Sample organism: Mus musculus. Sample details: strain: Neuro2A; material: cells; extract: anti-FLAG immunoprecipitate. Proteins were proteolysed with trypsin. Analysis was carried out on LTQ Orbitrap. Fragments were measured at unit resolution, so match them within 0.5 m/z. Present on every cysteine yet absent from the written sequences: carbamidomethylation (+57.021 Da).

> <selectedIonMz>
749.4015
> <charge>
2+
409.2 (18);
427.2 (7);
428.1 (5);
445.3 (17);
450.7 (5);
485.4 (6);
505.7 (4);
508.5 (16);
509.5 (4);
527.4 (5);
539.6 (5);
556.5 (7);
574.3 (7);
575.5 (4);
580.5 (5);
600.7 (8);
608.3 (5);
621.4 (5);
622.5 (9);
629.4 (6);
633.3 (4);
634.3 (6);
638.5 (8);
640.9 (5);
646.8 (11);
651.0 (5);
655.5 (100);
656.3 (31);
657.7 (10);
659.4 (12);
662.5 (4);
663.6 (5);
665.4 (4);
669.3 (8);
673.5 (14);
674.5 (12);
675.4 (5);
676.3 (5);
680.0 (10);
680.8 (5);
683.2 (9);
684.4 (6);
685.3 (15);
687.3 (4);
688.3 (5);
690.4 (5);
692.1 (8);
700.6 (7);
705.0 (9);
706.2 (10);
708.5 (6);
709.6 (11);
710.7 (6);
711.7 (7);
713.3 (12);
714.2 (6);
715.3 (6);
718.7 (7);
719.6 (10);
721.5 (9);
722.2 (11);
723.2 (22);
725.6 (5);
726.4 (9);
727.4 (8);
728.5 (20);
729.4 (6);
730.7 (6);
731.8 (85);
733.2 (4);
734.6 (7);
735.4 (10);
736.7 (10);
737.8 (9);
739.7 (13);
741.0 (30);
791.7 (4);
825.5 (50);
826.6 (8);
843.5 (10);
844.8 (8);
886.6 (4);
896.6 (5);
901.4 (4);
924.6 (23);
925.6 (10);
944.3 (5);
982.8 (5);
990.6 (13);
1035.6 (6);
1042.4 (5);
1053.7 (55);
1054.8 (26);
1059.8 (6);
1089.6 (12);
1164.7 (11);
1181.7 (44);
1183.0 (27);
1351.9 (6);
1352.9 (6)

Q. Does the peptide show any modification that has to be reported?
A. No, none.

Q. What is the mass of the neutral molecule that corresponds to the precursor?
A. It comes to 1496.788 Da, via (m/z − 1.00728) × 2.

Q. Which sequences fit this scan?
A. STKQEVAVFVFDK (confidence 0.99)

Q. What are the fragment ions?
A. y5+ or y11++ at 655.5; y9+ at 1053.7; y7+ at 825.5; y10+ at 1181.7; y9+ M+1 at 1054.8; y8+ at 924.6; y3+ at 409.2; b4+ at 445.3; y4+ at 508.5; b6+ at 673.5; b9+ at 990.6; b10+ at 1089.6; y10-NH3+ at 1164.7; b8+ at 843.5; y8+ M+1 at 925.6; y12++ at 706.2; b7-H2O+ at 726.4; y5-NH3+ at 638.5; b4-H2O+ at 427.2; b5+ at 574.3; b12+ at 1351.9; y9-H2O+ at 1035.6; b12+ M+1 at 1352.9; y9++ at 527.4; y4+ M+1 at 509.5

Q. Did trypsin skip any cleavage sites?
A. 1, C-terminal to K3.

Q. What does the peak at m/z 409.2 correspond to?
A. The ion y3+ accounts for m/z 409.2: the last 3 residues (FDK), charge 1+.